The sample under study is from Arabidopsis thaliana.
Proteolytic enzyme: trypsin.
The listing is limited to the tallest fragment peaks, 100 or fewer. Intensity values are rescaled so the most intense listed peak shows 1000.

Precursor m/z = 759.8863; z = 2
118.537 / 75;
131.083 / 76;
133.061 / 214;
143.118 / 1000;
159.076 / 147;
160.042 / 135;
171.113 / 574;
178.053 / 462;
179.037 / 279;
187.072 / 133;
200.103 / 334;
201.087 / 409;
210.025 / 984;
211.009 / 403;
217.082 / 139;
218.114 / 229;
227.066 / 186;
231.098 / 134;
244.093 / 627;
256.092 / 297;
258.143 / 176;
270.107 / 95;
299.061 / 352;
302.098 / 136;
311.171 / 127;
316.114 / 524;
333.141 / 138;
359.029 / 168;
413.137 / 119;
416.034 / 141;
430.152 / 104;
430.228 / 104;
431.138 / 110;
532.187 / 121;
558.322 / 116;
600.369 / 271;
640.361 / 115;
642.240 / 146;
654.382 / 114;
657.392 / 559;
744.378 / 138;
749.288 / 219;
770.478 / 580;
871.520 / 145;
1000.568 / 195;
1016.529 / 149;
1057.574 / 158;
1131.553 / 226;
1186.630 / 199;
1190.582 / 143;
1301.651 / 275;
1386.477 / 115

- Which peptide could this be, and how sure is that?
  AVSATKVITEGEDQA
ID confidence: good, 95%
Other possibilities: AVTGTKVITEGEDQA (speculative, 5%)
Different peptides fit this precursor.

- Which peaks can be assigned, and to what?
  [(143.118, "a2"), (244.093, "int DQ"), (770.478, "b8"), (171.113, "b2"), (657.392, "b7"), (316.114, "y3-NH3"), (201.087, "y2-NH3"), (200.103, "y2-H2O"), (1301.651, "b13"), (218.114, "y2"), (749.288, "y7"), (1186.630, "b12"), (1000.568, "b10"), (258.143, "b3"), (1057.574, "b11"), (159.076, "int SA"), (871.520, "b9"), (1190.582, "y11"), (333.141, "y3"), (302.098, "int GED"), (231.098, "int TE"), (187.072, "int EG"), (311.171, "b4-H2O"), (558.322, "b6"), (640.361, "b7-NH3"), (431.138, "int EGED"), (430.152, "int GEDQ"), (430.228, "b5")]

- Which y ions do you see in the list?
  y2, y3, y7 and y11.

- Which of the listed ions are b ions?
  b2, b3, b5, b6, b7, b8, b9, b10, b11, b12 and b13.

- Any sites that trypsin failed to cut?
  The count is 1, after K6.

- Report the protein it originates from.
  Small ribosomal subunit protein uS5y/uS5u/uS5v (RPS2B, Q93VB8), residues 270 to 284; it is shared, with other genes numbering 4.